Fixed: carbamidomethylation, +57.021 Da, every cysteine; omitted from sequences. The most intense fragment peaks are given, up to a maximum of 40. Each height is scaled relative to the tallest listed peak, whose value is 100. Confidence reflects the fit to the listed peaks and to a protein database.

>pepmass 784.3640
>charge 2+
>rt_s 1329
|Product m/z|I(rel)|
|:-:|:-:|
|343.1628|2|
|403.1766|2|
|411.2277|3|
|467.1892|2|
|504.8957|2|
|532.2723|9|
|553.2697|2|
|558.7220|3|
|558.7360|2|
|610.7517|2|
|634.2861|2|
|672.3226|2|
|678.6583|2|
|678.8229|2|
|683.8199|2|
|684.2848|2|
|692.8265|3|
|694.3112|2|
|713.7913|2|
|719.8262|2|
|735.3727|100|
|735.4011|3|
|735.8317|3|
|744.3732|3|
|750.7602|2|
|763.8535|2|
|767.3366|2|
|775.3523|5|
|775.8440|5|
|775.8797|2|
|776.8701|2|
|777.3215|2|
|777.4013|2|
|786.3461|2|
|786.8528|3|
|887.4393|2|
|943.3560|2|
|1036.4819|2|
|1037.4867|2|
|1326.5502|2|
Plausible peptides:
  LQNRIS(+79.97)EDVEER | 90%
Mods: phosphorylation on S6; Mass error: +6.1 ppm; Matched intensity: 63%; Species: Homo sapiens; Measured neutral mass: 1566.713 Da
Explained peaks: 532.2723 [y4], 943.3560 [y7], 1326.5502 [y10], 678.8229 [y11-H3PO4²⁺], 735.3727 [precursor-H3PO4²⁺], 775.3523 [precursor-H2O²⁺], 775.8440 [precursor-NH3²⁺]

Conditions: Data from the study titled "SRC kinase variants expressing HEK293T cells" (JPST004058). Species of origin: Homo sapiens. The sample: strain: HEK293T; material: cell lysate; extract: TiO2 phosphopeptide enrichment. For digestion, trypsin was used.